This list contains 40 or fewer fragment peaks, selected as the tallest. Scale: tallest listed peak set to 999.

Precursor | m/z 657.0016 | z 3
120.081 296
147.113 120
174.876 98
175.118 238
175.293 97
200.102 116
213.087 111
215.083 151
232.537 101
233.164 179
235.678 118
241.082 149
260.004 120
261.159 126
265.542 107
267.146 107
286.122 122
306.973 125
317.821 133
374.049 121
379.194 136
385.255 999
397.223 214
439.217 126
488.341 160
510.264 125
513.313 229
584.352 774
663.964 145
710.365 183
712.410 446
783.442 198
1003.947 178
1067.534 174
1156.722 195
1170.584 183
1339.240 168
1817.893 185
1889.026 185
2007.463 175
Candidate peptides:
  MTAPWLVEEEAQAQPLR - probable, 90%
Formula: C87H137N23O27S
Theoretical neutral mass: 1967.9775 Da
Precursor mass error: +2.8 ppm
Matched intensity: 46%
Cleavages seen: 7 of 16
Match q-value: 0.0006
Protein match: Nitrogenase protein alpha chain (THSYN_08880, A0A2K8U650)
Protein positions: 475-491
Neutral mass: 1967.983 Da
Order taken from the database: M1-V7, P15-L16
Peaks accounted for: y3 = 385.255, y5 = 584.352, y6 = 712.410, y1 = 175.118, y4 = 513.313, internal PWL = 397.223, y7 = 783.442, y10 = 1170.584, b2-H2O = 215.083, b3-H2O = 286.122, internal AQ = 200.102

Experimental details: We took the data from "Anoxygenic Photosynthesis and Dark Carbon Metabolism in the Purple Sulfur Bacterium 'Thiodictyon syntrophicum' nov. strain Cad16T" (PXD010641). Organism: Candidatus Thiodictyon syntrophicum str. Cad16. Conditions of this sample: strain: Cad16T; genome: GCA_002813775.1; material: cells from in situ dialysis bag culture; medium: autotrophic Pfennig's medium II; setting: Lake Cadagno chemocline, in situ. The proteins had been digested by trypsin. The instrument in this experiment was Q Exactive; ions were fragmented by HCD.